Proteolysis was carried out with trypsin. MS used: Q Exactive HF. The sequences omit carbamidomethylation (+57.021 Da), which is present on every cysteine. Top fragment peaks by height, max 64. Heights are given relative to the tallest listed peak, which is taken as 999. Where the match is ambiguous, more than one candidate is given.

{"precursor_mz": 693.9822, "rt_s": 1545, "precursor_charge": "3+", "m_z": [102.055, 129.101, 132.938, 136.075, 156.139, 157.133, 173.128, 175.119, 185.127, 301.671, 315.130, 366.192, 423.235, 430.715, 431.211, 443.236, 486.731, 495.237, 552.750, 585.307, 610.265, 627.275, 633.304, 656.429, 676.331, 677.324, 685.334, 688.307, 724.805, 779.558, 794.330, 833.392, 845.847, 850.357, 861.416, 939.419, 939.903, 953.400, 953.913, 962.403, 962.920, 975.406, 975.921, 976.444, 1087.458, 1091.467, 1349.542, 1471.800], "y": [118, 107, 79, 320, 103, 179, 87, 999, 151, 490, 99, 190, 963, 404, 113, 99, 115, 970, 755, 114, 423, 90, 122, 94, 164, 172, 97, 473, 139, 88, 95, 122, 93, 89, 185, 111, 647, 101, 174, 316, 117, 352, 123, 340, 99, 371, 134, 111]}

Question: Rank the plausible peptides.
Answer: IAYQRNDDDEEEAARER
Certainty: 99%
Other contenders: none in contention

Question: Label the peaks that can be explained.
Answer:
| m/z | ion |
|---|---|
| 175.119 | y1 |
| 301.671 | y5^2 |
| 366.192 | y6^2 |
| 430.715 | y7^2 |
| 495.237 | y8^2 |
| 552.750 | y9^2 |
| 610.265 | y10^2 |
| 724.805 | y12^2 |
| 185.127 | b2 |
| 861.416 | b7 |
| 431.211 | b7^2 |
| 976.444 | b8 |
| 1091.467 | b9 |
| 1349.542 | b11 |
| 953.400 | b16^2 |
| 443.236 | y3-NH3 |
| 585.307 | y5-NH3 |
| 486.731 | y8-NH3^2 |
| 1087.458 | y9-NH3 |
| 794.330 | y13-NH3^2 |
| 939.419 | y15-H2O^2 |
| 939.903 | y15-NH3^2 |
| 975.406 | y16-NH3^2 |
| 157.133 | a2 |
| 688.307 | precursor-NH3^3 |
| 102.055 | immonium E |
| 136.075 | immonium Y |

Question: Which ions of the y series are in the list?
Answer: y1, y5, y6, y7, y8, y9, y10 and y12.

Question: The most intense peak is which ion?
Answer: The annotation at m/z 175.119 is y1, which stands for the last residue (R), charge 1+.